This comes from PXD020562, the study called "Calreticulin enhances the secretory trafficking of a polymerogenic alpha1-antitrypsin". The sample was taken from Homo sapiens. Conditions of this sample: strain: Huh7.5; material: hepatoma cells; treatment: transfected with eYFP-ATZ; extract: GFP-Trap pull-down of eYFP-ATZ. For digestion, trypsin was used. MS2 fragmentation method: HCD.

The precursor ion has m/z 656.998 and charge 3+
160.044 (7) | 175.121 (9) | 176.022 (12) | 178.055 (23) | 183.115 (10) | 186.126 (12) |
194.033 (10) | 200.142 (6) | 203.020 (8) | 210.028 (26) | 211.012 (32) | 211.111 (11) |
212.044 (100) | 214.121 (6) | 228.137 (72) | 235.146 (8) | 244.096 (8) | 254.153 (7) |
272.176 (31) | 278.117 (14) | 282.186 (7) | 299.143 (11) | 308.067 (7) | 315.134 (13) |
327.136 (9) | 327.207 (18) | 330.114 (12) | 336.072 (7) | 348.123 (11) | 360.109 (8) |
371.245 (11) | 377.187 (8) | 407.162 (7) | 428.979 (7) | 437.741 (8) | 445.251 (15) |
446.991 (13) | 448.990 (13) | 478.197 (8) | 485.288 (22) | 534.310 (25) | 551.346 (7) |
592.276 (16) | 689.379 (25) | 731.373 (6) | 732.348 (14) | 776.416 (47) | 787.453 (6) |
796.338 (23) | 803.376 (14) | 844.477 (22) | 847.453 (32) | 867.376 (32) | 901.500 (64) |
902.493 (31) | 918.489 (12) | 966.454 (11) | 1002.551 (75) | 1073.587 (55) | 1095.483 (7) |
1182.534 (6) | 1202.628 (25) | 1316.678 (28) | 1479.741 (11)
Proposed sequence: INVYYNEATGNK(cr)YVPR
Assignment confidence: high, 90%
Molecular formula: C90H133N23O27
Explained intensity: 42%
Bonds covered: 13 of 15
From protein: Tubulin beta-2B chain (TUBB2B, Q9BVA1)
Location: 47-62
Organism: Homo sapiens
Measured neutral mass: 1967.972 Da
Order not shown by the fragments: I1-N2, N11-K12
Assignments: {"175.12": "y1", "272.18": "y2", "371.25": "y3", "186.13": "y3++", "534.31": "y4", "844.48": "y6", "901.50": "y7", "1002.55": "y8", "1073.59": "y9", "1202.63": "y10", "1316.68": "y11", "1479.74": "y12", "228.14": "b2", "327.21": "b3", "731.37": "y12-H2O++", "211.11": "b2-NH3", "200.14": "a2", "315.13": "int. NEA", "377.19": "int. NVY", "407.16": "int. YNE", "478.20": "int. YNEA"}